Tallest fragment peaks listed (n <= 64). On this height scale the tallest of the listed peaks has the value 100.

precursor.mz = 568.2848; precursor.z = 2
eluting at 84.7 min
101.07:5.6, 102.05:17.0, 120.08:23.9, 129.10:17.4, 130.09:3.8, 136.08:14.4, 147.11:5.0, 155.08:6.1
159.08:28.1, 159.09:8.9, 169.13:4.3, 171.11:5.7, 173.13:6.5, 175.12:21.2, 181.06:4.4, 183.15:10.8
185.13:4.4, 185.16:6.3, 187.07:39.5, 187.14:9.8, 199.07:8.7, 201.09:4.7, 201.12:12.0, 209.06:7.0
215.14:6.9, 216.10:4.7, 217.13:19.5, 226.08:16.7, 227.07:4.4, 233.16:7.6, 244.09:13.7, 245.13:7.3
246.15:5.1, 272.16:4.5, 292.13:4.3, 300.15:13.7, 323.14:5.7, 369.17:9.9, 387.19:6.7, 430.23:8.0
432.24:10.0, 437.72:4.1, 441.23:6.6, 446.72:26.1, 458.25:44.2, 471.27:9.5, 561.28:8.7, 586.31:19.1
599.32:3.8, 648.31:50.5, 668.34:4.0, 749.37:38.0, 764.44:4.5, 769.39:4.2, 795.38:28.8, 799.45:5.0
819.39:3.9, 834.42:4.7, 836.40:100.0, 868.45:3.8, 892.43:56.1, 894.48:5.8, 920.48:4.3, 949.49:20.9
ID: DALSYQPWR
Estimated confidence: high
PTMs: none; Calculated monoisotopic mass: 1134.5458 Da; Precursor error: +8.1 ppm; Matched intensity: 46%; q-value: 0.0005; Order taken from the database: D1-A2, P7-W8
Assigned peaks:
ion	m/z
immonium Q	101.07
immonium Y	136.08
a2	159.08
immonium W	159.09
internal LS-28	173.13
y1	175.12
internal AL	185.13
b2	187.07
internal LS	201.12
a3	272.16
internal YQ	292.13
b3	300.15
b4-18	369.17
b4	387.19
y3-17	441.23
y3	458.25
y4	586.31
y5	749.37
y6	836.40
y7	949.49

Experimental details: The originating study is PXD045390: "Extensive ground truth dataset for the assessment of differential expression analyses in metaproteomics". enzyme=trypsin. Data were collected with HCD fragmentation on Orbitrap Exploris 480.